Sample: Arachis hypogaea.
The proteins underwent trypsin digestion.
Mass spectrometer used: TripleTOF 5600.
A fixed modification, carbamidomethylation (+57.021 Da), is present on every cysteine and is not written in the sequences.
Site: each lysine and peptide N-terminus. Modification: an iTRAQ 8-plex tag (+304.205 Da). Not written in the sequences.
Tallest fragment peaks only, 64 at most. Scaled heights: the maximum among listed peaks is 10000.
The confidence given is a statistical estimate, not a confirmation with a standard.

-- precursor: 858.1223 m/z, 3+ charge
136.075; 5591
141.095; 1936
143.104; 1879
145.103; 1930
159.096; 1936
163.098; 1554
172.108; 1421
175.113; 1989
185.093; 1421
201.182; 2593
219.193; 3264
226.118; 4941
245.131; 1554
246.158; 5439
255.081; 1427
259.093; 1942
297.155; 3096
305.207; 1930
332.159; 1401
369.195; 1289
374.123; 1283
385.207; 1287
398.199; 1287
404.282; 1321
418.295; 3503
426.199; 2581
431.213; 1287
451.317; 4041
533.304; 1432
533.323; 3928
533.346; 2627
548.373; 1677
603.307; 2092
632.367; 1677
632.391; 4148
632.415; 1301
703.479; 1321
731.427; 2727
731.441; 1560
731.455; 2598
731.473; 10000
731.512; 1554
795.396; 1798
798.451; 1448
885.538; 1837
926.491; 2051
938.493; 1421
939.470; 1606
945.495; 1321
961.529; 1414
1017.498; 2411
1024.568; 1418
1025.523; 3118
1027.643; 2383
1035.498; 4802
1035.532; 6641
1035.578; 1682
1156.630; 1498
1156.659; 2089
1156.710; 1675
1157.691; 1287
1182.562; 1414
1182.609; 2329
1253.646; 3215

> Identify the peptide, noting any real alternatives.
1) LDVVPGAAEYAFPFSTLEDAR - secure

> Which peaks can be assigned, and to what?
m/z 136.075: imm(Y)
m/z 246.158: y2
m/z 226.118: internal PGA
m/z 1035.498: y9
m/z 632.391: b3
m/z 533.323: b2
m/z 418.295: b1
m/z 297.155: internal PGAA
m/z 731.455: b4
m/z 426.199: internal PGAAE
m/z 1017.498: y9-H2O
m/z 603.307: y5
m/z 1156.659: b9
m/z 885.538: b6
m/z 1182.562: y10
m/z 332.159: internal PFS
m/z 431.213: internal STLE